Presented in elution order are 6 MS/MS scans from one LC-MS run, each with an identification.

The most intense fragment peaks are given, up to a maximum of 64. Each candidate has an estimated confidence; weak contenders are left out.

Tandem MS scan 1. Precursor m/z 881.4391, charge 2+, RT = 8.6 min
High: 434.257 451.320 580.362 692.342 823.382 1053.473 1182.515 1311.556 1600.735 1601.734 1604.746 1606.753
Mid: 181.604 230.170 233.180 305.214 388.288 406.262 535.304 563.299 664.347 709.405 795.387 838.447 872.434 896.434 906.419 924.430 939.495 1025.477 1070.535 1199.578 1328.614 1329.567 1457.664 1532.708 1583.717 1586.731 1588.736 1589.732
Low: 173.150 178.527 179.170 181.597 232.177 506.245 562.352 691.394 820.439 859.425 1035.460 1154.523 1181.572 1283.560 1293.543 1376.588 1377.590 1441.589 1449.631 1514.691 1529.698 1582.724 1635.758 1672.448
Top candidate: [+304.2071]-EEEMTEEEK[+304.2071] 99%
Formula: C61[13C]14H122N12[15N]4O29S
Monoisotopic mass: 1760.8635 Da
Precursor error: +0.1 ppm
Cleavages seen: 8 of 8
Organism: Mus musculus
Interpreted peaks: 305.214 is cleaved tag, 406.262 is a1, 434.257 is b1, 451.320 is y1, 535.304 is a2, 562.352 is y2-H2O, 563.299 is b2, 580.362 is y2, 664.347 is a3, 691.394 is y3-H2O, 692.342 is b3, 709.405 is y3, 795.387 is a4, 820.439 is y4-H2O, 823.382 is b4, 838.447 is y4, 872.434 is precursor-H2O++, 896.434 is a5, 906.419 is b5-H2O, 924.430 is b5, 939.495 is y5, 1025.477 is a6, 1035.460 is b6-H2O, 1053.473 is b6, 1070.535 is y6, 1154.523 is a7, 1181.572 is y7-H2O, 1182.515 is b7, 1199.578 is y7, 1283.560 is a8, 1293.543 is b8-H2O, 1311.556 is b8, 1328.614 is y8

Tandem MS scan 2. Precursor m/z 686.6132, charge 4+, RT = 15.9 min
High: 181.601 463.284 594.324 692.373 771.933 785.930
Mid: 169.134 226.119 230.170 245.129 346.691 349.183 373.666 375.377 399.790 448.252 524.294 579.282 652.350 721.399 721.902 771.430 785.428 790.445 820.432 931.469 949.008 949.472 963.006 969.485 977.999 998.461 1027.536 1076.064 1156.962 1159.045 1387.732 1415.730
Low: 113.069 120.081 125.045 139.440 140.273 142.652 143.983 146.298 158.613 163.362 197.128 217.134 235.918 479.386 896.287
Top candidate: [+304.2071]-SAMPVQQARPAQPQEQPFVSSR 90%
Formula: C112[13C]7H192N34[15N]2O36S
Monoisotopic mass: 2742.4196 Da
Precursor error: +1.5 ppm
Cleavages seen: 10 of 21
Organism: Mus musculus
Interpreted peaks: 120.081 is Imm-F, 169.134 is internal-PV-CO, 197.128 is internal-PV, 217.134 is internal-PF-CO, 226.119 is internal-QP, 245.129 is internal-PF, 346.691 is y6++, 349.183 is y3, 448.252 is y4, 463.284 is b2, 579.282 is y10-NH3++, 594.324 is b3, 692.373 is y6, 721.399 is b11++, 721.902 is b11++ isotope, 785.428 is b12++, 785.930 is b12++ isotope, 790.445 is b5, 820.432 is y7, 931.469 is y8-H2O, 949.472 is y8

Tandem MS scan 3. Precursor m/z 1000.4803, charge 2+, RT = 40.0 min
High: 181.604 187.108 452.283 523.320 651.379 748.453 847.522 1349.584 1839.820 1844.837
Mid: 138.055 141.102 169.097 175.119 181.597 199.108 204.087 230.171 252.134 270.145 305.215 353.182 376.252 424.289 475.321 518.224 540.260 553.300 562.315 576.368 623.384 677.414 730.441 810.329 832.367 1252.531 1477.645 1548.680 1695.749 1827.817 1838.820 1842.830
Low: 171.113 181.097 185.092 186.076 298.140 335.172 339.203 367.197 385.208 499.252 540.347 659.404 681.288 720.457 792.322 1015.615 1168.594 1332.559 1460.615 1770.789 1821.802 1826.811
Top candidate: [+304.2071]-FAQPGSFEYEYAMR 99%
Formula: C86[13C]7H131N19[15N]2O26S
Monoisotopic mass: 1998.9470 Da
Precursor error: -0.5 ppm
Cleavages seen: 7 of 13
Organism: Mus musculus
Interpreted peaks: 175.119 is y1, 305.215 is cleaved tag, 424.289 is a1, 452.283 is b1, 518.224 is internal-PGSFE, 523.320 is b2, 540.260 is y4, 623.384 is a3, 651.379 is b3, 681.288 is internal-PGSFEY, 832.367 is y6, 1168.594 is b8, 1252.531 is y10, 1332.559 is y11-NH3, 1349.584 is y11, 1460.615 is y12-NH3, 1477.645 is y12, 1548.680 is y13

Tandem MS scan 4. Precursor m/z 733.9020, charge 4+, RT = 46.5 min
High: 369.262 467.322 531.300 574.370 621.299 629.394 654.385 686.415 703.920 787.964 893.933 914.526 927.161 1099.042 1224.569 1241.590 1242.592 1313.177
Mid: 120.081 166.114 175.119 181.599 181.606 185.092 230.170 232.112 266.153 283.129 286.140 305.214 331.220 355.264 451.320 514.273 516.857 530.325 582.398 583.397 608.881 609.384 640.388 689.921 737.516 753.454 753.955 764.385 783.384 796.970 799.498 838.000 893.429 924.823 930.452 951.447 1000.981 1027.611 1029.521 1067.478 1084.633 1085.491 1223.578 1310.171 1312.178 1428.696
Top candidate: [+304.2071]-K[+304.2071]PVVDC[+57.0215]VVSVPSFYTDAERR 99%
Formula: C118[13C]14H212N30[15N]4O38S
Monoisotopic mass: 2931.5774 Da
Precursor error: +0.5 ppm
Cleavages seen: 12 of 19
Organism: Mus musculus
Interpreted peaks: 120.081 is Imm-F, 166.114 is y2++, 175.119 is y1, 185.092 is internal-PS, 266.153 is y4++, 305.214 is cleaved tag, 331.220 is y2, 369.262 is b1++, 467.322 is b3++, 514.273 is y4-NH3, 516.857 is b4++, 531.300 is y4, 574.370 is b5++, 621.299 is y10++, 654.385 is b6++, 703.920 is b7++, 737.516 is b1, 753.454 is b8++, 753.955 is b8++ isotope, 787.964 is b9-H2O++, 796.970 is b9++, 893.429 is y15++, 1223.578 is y10-H2O, 1224.569 is y10-NH3, 1241.590 is y10, 1242.592 is y10 isotope

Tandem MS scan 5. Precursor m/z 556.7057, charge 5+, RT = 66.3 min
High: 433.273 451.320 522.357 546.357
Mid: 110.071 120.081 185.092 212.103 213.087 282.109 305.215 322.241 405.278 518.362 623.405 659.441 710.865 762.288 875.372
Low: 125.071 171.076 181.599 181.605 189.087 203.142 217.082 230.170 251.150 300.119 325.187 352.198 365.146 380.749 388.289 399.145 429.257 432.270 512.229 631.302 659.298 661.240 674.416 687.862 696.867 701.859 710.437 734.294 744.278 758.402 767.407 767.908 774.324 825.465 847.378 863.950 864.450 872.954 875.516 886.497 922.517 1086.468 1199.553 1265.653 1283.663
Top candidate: [+304.2071]-QLLTDFC[+57.0215]THLPNLPDSTAK[+304.2071] 99%
Formula: C111[13C]14H201N27[15N]4O37S
Monoisotopic mass: 2778.4871 Da
Precursor error: +1.8 ppm
Cleavages seen: 14 of 18
Organism: Mus musculus
Interpreted peaks: 110.071 is Imm-H, 120.081 is Imm-F, 171.076 is internal-ST-H2O, 185.092 is internal-PD-CO, 189.087 is internal-ST, 212.103 is internal-PN, 213.087 is internal-PD, 217.082 is internal-TD, 251.150 is internal-HL, 282.109 is internal-PDS-H2O, 300.119 is internal-PDS, 305.215 is cleaved tag, 325.187 is internal-LPN, 352.198 is internal-THL, 399.145 is internal-C[+57.0215]TH, 405.278 is a1, 433.273 is b1, 451.320 is y1, 512.229 is internal-C[+57.0215]THL, 518.362 is a2, 522.357 is y2, 546.357 is b2, 623.405 is y3, 659.441 is b3, 701.859 is b9-H2O++, 710.437 is y4, 710.865 is b9++, 758.402 is b10-H2O++, 767.407 is b10++, 767.908 is b10++ isotope, 825.465 is y5, 863.950 is b12-H2O++, 864.450 is b12-NH3++, 872.954 is b12++, 875.516 is b5, 922.517 is y6, 1265.653 is b8-H2O, 1283.663 is b8

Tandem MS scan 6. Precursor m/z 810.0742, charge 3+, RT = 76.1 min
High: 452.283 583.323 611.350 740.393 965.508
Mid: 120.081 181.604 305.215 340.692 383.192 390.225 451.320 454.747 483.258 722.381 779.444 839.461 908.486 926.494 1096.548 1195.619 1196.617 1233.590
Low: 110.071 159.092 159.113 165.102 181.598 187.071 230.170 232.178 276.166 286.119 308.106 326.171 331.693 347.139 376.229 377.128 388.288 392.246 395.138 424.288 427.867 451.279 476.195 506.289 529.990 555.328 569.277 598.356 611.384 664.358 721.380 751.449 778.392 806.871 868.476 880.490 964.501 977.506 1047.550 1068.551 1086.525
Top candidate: [+304.2071]-FMPVEGMVFC[+57.0215]SVEC[+57.0215]K[+304.2071] 99%
Formula: C95[13C]14H172N20[15N]4O29S4
Monoisotopic mass: 2427.1956 Da
Precursor error: +2.1 ppm
Cleavages seen: 13 of 14
Organism: Mus musculus
Interpreted peaks: 120.081 is Imm-F, 187.071 is internal-EG, 305.215 is cleaved tag, 308.106 is internal-FC[+57.0215], 326.171 is internal-PVE, 347.139 is internal-C[+57.0215]SV, 377.128 is internal-FC[+57.0215]S-H2O, 383.192 is internal-PVEG, 395.138 is internal-FC[+57.0215]S, 424.288 is a1, 451.320 is y1, 452.283 is b1, 454.747 is y5-H2O++, 555.328 is a2, 583.323 is b2, 611.350 is y2, 722.381 is y3-H2O, 740.393 is y3, 751.449 is a4, 779.444 is b4, 839.461 is y4, 880.490 is a5, 908.486 is b5, 926.494 is y5, 965.508 is b6, 1068.551 is a7, 1086.525 is y6, 1096.548 is b7, 1195.619 is b8, 1196.617 is b8 isotope, 1233.590 is y7

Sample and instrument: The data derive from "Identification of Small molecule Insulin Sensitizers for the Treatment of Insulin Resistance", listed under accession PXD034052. Source organism: Mus musculus. The study develops a luminescence-based high-throughput assay for GLUT4 translocation and identifies a small-molecule insulin sensitizer that acts through Unc119 proteins, independently of PPAR. Proteomics samples were TMTpro 16-plex labelled, pooled and fractionated, so each run holds a mix of conditions. Reduction, alkylation, SP3 cleanup, trypsin/Lys-C digestion, TMTpro-16plex labelling, pooling, basic pH reverse-phase fractionation (24 fractions, 12 analysed), stage-tip desalting, LC-MS/MS on Orbitrap Eclipse. Conditions of this sample: multiplex: pooled TMTpro-16plex channels of mixed experimental conditions. The protease used was trypsin. Instrument: Orbitrap Eclipse, HCD.